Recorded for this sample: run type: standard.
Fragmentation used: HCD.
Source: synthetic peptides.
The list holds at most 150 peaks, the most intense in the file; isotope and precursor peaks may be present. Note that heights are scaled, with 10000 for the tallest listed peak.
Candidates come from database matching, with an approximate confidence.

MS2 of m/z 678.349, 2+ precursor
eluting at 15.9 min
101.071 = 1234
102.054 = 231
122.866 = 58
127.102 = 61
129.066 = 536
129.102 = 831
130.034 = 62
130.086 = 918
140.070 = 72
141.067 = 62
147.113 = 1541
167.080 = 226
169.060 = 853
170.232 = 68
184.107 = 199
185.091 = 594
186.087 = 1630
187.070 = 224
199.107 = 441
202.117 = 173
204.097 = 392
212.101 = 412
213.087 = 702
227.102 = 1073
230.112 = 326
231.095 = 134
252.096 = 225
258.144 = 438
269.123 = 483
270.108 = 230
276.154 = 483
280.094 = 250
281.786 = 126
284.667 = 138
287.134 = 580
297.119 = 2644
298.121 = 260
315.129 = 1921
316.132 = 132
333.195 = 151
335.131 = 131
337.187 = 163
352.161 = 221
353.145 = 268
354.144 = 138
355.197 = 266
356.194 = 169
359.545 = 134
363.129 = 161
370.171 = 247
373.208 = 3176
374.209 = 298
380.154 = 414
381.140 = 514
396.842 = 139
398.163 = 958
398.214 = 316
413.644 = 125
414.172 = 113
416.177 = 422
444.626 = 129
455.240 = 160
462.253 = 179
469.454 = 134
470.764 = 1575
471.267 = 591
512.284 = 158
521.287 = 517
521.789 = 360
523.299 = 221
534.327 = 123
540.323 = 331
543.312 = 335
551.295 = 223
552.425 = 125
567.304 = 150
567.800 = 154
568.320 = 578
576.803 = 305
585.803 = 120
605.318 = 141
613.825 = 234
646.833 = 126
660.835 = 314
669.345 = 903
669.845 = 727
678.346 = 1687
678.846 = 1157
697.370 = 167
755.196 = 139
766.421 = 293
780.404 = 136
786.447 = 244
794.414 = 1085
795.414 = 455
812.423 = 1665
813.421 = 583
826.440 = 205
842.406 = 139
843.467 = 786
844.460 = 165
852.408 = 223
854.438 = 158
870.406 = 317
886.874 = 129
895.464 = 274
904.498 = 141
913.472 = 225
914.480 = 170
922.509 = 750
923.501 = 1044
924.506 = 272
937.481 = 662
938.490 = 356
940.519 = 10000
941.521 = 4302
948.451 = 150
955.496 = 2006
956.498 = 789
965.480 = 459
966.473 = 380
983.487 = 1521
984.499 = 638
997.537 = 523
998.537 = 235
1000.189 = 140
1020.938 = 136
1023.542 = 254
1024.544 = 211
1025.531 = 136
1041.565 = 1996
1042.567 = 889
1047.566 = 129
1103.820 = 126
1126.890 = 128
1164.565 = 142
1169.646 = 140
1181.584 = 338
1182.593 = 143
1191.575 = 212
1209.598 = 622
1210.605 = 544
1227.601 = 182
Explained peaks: y1 (147.113), y2 (276.154), y3 (373.208), y5 (543.312), y7 (786.447), y8 (843.467), y9 (940.519), y9++ (470.764), y10 (1041.565), y10++ (521.287), y12++ (613.825), b2 (187.070), b3 (315.129), b4 (416.177), b9 (870.406), b10 (983.487), b12 (1209.598), y1-H2O (129.102), y1-NH3 (130.086), y2-H2O (258.144), y3-H2O (355.197), y8-NH3 (826.440), y9-H2O (922.509), y9-NH3 (923.501), y9-NH3++ (462.253), y10-H2O++ (512.284), y11-NH3++ (576.803), y12-NH3++ (605.318), b2-H2O (169.060), b3-H2O (297.119), b4-H2O (398.163), b10-H2O (965.480), b12-H2O (1191.575), a1 (102.054), a3 (287.134), a9 (842.406), a10 (955.496), a12 (1181.584), parent-H2O++ (669.345), parent++ (678.346), internal GQ (186.087), internal TP (199.107), internal QT-CO (202.117), internal QT-H2O (212.101), internal PE (227.102), internal QT (230.112), internal PGSR (398.214), internal PGSRGL (568.320), imm. Q (101.071), b3-H2O M+1 (298.121), b3 M+1 (316.132), y3 M+1 (374.209), y9++ M+1 (471.267), y10++ M+1 (521.789), parent-H2O++ M+1 (669.845), parent++ M+1 (678.846), y9-NH3 M+1 (924.506), y9 M+1 (941.521), a10 M+1 (956.498), b10 M+1 (984.499), y10 M+1 (1042.567), a12 M+1 (1182.593), b12 M+1 (1210.605)
Rank 1: EGQTPGSRGLPEK 99%
Modifications: none | Formula: C56H94N18O21 | Calculated monoisotopic mass: 1354.6841 Da | Matched intensity: 75%